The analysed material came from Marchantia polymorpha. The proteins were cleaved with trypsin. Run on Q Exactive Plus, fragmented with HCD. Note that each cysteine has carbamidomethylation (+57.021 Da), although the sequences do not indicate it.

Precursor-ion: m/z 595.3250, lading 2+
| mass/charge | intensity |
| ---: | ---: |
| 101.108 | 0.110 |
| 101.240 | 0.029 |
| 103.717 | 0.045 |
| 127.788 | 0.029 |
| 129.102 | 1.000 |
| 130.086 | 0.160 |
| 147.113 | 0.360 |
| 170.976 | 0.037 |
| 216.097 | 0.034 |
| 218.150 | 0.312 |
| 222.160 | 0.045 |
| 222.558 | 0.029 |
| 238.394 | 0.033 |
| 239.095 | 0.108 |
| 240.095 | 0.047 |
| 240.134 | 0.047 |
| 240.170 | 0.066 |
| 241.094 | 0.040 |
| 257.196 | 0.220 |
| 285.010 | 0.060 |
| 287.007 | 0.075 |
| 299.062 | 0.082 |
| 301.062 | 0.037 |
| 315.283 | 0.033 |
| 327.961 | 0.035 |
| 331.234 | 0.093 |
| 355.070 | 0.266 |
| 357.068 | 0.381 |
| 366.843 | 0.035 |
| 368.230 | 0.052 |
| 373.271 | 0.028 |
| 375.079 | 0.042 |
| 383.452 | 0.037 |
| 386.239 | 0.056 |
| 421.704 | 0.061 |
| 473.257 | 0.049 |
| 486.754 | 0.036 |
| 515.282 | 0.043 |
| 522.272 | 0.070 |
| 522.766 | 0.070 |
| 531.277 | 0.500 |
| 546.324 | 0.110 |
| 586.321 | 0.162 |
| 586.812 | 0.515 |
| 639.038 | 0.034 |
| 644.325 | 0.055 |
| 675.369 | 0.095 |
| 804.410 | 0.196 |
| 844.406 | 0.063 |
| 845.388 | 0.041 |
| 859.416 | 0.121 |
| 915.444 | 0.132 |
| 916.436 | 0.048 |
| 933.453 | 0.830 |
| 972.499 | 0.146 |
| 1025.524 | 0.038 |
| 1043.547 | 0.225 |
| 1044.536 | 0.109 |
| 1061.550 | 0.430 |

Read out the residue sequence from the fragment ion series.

With a charge of 2+, the precursor at m/z 595.3250 amounts to 1188.635 Da as a neutral molecule.

From a start of water plus a proton (19.018), the y ions read from the C-terminal end:
y1 147.113: +128.095 = K
y2 218.150: +71.037 = A
y3 331.234: +113.084 = L/I
y5 546.324: +215.090 = a gap (could be N + T, or Q + S, in either order)
y6 675.369: +129.045 = E
y7 804.410: +129.041 = E
y8 933.453: +129.043 = E
y9 1061.550: +128.097 = K
Beyond the last y ion, up to the whole peptide (MH+): 128.09 = K

b-ion ladder, read starting at the N-terminus, from a single proton (1.007):
b2 257.196: +256.189 = tentatively K + K
b3 386.239: +129.043 = E
b4 515.282: +129.043 = E
b5 644.325: +129.043 = E
b7 859.416: +215.091 = a gap (could be N + T, or Q + S, in either order)
b8 972.499: +113.083 = L/I
b9 1043.547: +71.048 = A
Delta mass, final b ion to full peptide (MH+ minus water): 128.09 = K

So far the sequence reads KKEEE<215.091>LAK, with masses in place of the unread parts. Each L may be isoleucine.

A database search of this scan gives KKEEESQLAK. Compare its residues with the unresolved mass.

- SQ: calculated 215.091, observed 215.091
The whole peptide comes to 1188.635 Da, against 1188.635 measured.

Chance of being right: 99%
Ions assigned: 101.108 = a(1), 129.102 = y(1)-H2O, 130.086 = y(1)-NH3, 147.113 = y(1), 216.097 = internal SQ, 218.150 = y(2), 240.170 = b(2)-NH3, 257.196 = b(2), 331.234 = y(3), 368.230 = b(3)-H2O, 386.239 = b(3), 486.754 = b(8)++, 515.282 = b(4), 522.272 = b(9)++, 522.766 = y(9)-NH3++, 531.277 = y(9)++, 546.324 = y(5), 586.321 = precursor-H2O++, 586.812 = precursor-NH3++, 644.325 = b(5), 675.369 = y(6), 804.410 = y(7), 859.416 = b(7), 915.444 = y(8)-H2O, 933.453 = y(8), 972.499 = b(8), 1025.524 = b(9)-H2O, 1043.547 = b(9), 1061.550 = y(9)